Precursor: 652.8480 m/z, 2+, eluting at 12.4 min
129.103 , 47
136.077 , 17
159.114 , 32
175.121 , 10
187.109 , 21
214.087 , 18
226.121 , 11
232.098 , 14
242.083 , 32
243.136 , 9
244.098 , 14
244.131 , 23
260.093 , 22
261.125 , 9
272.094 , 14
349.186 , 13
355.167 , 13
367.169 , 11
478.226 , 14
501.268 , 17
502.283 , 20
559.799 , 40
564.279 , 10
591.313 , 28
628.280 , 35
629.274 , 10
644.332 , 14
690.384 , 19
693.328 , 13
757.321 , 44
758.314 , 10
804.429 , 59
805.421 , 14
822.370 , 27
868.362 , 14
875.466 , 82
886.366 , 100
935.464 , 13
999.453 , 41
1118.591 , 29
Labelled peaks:
875.466  y8
804.429  y7
559.799  y10^2+
159.114  a2
1118.591  y10
591.313  y5
244.131  internal DK
187.109  b2
502.283  y9^2+
690.384  y6
501.268  b5
644.332  prec-NH3^2+
478.226  y4
349.186  y3
175.121  y1
243.136  internal LE
What it could be:
1) SVDKANVLESSR - 99%
Modified residues: none
Calculated monoisotopic mass: 1303.6732 Da
Mass error: +6.3 ppm
Cleavages seen: 9 of 11
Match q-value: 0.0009
Observed mass: 1303.681 Da
Termini: one end was not made by the enzyme
Stretches of unproven order: S1-V2

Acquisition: This sample is of Desulfofundulus sp. TPOSR origin. Experimental condition: strain: TPOSR (DSM 110707); genome: GCF_011393055.1; material: cells; treatment: methanol (20 mM) as electron donor; time: mid-exponential phase. Protein cleavage by trypsin. The instrument in this experiment was Orbitrap Exploris 480; ions were fragmented by HCD.